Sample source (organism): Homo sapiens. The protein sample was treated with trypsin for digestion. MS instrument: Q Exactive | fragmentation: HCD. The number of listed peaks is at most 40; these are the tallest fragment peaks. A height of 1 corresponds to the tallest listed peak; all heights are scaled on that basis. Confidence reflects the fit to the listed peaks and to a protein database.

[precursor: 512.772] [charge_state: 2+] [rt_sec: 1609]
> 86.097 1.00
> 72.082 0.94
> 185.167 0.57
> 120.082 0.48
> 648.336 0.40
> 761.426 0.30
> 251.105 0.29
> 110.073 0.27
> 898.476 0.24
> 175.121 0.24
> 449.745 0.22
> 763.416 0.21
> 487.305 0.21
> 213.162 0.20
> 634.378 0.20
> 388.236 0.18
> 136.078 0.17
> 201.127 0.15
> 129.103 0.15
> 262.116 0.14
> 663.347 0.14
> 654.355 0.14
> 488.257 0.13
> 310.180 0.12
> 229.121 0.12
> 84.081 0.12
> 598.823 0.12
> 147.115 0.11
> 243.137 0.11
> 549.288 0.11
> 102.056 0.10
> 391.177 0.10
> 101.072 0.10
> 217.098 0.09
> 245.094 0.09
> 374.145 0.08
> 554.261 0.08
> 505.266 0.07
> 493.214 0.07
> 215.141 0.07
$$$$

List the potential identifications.
FNEFVAAAR (very high)

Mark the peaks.
72.082 [immonium V] | 120.082 [immonium F] | 175.121 [y_1] | 763.416 [y_7] | 487.305 [y_5] | 634.378 [y_6] | 388.236 [y_4] | 102.056 [immonium E] | 245.094 [b_2-NH3] | 374.145 [b_3-NH3]